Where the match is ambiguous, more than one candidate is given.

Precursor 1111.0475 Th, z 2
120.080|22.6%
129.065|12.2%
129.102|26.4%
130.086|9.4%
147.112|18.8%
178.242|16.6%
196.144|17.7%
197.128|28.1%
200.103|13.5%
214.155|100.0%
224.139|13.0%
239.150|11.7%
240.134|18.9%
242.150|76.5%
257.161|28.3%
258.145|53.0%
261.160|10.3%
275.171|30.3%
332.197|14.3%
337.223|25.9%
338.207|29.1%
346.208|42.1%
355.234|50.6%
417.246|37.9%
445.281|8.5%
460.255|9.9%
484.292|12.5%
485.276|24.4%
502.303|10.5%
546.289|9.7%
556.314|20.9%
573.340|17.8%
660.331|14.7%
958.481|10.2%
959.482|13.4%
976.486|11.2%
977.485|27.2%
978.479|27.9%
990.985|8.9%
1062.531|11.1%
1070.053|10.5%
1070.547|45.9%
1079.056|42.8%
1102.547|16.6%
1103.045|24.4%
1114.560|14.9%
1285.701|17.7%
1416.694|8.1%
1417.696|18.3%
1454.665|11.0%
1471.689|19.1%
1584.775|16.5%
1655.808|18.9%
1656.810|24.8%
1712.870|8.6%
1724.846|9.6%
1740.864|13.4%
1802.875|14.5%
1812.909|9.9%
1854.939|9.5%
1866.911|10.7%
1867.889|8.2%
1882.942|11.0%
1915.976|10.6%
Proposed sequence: QILFALNQDRNM(+15.99)TNEAAQK
Assignment confidence: 0.90
Other candidates: none in contention
Molecular formula: C93H153N29O32S | Mass error: -6.9 ppm | Share of listed intensity explained: 70% | Backbone bonds with an ion: 10 of 18 | Protein match: Na(+)-translocating NADH-quinone reductase subunit C (nqrC, A0A2D3NA68) | Protein positions: 46-64 | Measured neutral mass: 2220.080 Da | Residues whose order the peaks leave open: Q1-I2, L6-T13
Labelled peaks:
m/z 147.112: y1
m/z 275.171: y2
m/z 346.208: y3
m/z 417.246: y4
m/z 546.289: y5
m/z 660.331: y6
m/z 242.150: b2
m/z 355.234: b3
m/z 502.303: b4
m/z 573.340: b5
m/z 129.102: y1-H2O
m/z 130.086: y1-NH3
m/z 257.161: y2-H2O
m/z 258.145: y2-NH3
m/z 1114.560: y10-CH4SO
m/z 1471.689: y13-CH4SO
m/z 1584.775: y14-CH4SO
m/z 1655.808: y15-CH4SO
m/z 1802.875: y16-CH4SO
m/z 224.139: b2-H2O
m/z 337.223: b3-H2O
m/z 338.207: b3-NH3
m/z 484.292: b4-H2O
m/z 485.276: b4-NH3
m/z 556.314: b5-NH3
m/z 1740.864: b15-CH4SO
m/z 1882.942: b17-CH4SO
m/z 214.155: a2
m/z 1079.056: p-CH4SO^2+
m/z 1102.547: p-NH3^2+
m/z 200.103: int(AQ)
m/z 261.160: int(LF)
m/z 332.197: int(LFA)
m/z 445.281: int(ILFA)
m/z 120.080: immonium F
m/z 1103.045: p-NH3^2+ isotope
m/z 1656.810: y15-CH4SO isotope

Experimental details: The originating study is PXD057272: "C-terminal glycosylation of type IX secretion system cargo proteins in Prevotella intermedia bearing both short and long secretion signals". The sample was sourced from Prevotella intermedia ATCC 25611 = DSM 20706. The digestion used trypsin. Acquired on Orbitrap Fusion Lumos.